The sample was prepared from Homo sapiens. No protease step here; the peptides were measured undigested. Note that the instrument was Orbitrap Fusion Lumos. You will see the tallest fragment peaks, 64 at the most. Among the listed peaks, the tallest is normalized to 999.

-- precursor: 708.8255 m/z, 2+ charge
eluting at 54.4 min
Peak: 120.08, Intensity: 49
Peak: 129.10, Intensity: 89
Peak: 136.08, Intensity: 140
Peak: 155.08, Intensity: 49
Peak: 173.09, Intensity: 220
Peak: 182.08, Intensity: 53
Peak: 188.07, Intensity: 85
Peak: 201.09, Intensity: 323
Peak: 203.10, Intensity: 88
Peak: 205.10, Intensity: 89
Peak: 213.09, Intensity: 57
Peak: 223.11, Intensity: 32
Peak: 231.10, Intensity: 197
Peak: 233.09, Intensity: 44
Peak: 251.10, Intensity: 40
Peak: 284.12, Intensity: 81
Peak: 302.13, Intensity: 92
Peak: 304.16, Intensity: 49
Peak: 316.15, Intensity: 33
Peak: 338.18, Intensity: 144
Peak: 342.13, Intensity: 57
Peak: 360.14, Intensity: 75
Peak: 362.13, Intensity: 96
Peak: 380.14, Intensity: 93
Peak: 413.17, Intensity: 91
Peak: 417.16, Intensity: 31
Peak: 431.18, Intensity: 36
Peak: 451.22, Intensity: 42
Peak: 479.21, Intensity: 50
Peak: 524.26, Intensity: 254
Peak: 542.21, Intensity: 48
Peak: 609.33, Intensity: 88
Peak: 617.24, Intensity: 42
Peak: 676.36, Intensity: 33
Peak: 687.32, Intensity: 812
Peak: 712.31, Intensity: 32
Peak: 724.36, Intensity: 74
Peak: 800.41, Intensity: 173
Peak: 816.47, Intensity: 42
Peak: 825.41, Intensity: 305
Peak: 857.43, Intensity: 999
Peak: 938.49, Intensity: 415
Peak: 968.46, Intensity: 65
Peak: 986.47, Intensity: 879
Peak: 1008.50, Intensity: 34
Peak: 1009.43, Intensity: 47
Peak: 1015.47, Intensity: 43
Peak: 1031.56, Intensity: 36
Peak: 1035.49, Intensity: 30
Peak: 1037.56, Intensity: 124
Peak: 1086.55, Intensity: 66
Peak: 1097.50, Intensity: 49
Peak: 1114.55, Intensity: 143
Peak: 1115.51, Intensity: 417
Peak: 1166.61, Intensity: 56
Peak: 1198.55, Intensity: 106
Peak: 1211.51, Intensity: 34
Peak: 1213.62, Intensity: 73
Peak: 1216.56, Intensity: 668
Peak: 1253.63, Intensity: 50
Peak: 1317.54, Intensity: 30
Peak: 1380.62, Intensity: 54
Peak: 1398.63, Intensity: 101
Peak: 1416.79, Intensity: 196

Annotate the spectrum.
imm(Y) (136.08); a2 (173.09); y1 (182.08); b2 (201.09); internal ET-CO (203.10); internal ET-H2O (213.09); internal ET (231.10); b3-H2O (284.12); b3 (302.13); y2 (338.18); internal ETE-H2O (342.13); internal ETE (360.14); b4-H2O (413.17); internal TEEG (417.16); b4 (431.18); y3 (524.26); b5-H2O (542.21); b6 (617.24); y4 (687.32); b7-H2O (712.31); y5 (800.41); y6 (857.43); y7-H2O (968.46); y7 (986.47); y8-H2O (1097.50); y8 (1115.51); y9-H2O (1198.55); y9 (1216.56)

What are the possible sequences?
  AETEEGIYWRY - 99%
Looks chimeric with: YSEVLTDTRGLY (2+, m/z 708.85): b2 (251.10); b3 (380.14); b4 (479.21); y5 (609.33); y6 (724.36); y7 (825.41); y8 (938.49); y9 (1037.56); y10 (1166.61); y11 (1253.63)